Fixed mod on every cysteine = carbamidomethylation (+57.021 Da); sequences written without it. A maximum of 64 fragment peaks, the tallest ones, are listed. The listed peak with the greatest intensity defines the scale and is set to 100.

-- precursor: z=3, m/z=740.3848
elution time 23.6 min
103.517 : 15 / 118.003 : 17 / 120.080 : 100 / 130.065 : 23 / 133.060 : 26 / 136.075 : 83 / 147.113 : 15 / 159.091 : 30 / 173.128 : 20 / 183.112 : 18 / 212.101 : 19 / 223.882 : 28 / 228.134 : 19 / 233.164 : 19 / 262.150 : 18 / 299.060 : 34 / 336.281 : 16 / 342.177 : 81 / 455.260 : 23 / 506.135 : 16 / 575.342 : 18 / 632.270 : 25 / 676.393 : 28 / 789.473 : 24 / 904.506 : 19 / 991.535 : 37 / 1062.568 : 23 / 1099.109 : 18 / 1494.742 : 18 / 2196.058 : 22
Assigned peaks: 262.150 is y2 +SR | 575.342 is y5 +SLI | 676.393 is y6 +T | 789.473 is y7 +L | 904.506 is y8 +D | 991.535 is y9 +S | 1062.568 is y10 +A | 228.134 is b2 +LN | 342.177 is b3 +N | 455.260 is b4 +I | 212.101 is internal PN | 136.075 is Y immonium | 159.091 is W immonium
Proposed sequence: LNNIPNYAWAASDLTSLISR
ID confidence: 0.99
Other candidates: n/a
Modified residues: none
Elemental formula: C99H155N27O31
Precursor error: -2.5 ppm
Matched intensity: 49%
Bonds covered: 10 of 19
Protein match: Dynamin-like protein A (dlpA, Q55F94)
Taxon: Dictyostelium discoideum
Residues the ladder does not order: L1-N2, P5-A10, S16-I18, S19-R20

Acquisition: The study's record names Dictyostelium discoideum and Salmonella enterica subsp. enterica serovar Typhimurium str. 14028S. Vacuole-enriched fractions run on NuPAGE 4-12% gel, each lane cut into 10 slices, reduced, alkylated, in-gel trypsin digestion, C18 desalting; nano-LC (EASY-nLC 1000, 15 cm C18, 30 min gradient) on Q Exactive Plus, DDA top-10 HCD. Sample details: fraction: gel slice 7. Peptides were produced with trypsin as the protease. Fragmentation was done with HCD.